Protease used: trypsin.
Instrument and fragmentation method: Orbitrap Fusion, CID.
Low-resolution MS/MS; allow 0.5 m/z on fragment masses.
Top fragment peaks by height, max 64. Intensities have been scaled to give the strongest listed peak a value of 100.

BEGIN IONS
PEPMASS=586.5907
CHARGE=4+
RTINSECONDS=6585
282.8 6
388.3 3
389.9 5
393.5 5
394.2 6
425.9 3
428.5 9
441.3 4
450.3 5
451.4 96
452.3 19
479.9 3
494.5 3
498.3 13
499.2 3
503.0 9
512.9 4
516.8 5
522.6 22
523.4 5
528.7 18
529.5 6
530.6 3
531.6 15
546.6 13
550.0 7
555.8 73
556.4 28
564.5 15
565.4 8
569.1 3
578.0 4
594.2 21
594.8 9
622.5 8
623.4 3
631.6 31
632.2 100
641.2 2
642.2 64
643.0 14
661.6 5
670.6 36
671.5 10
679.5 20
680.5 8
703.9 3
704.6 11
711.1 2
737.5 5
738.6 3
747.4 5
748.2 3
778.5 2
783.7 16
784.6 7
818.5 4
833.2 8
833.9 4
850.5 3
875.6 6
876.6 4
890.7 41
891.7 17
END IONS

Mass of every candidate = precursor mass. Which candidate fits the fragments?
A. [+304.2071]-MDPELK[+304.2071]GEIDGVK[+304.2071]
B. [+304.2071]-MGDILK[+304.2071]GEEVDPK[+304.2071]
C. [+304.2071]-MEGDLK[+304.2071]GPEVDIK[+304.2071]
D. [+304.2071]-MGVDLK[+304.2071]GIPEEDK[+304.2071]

C - [+304.2071]-MEGDLK[+304.2071]GPEVDIK[+304.2071].

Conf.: 99%
Peaks accounted for: 451.4 [y1+], 452.3 [y1+ isotope], 503.0 [y6++], 531.6 [y7++], 546.6 [y2-H2O+], 564.5 [y2+], 622.5 [b3+], 623.4 [b3+ isotope], 642.2 [b6++], 670.6 [b7++], 679.5 [y3+], 680.5 [y3+ isotope], 737.5 [b4+], 738.6 [b4+ isotope], 778.5 [y4+], 783.7 [b9++], 833.2 [b10++], 850.5 [b5+]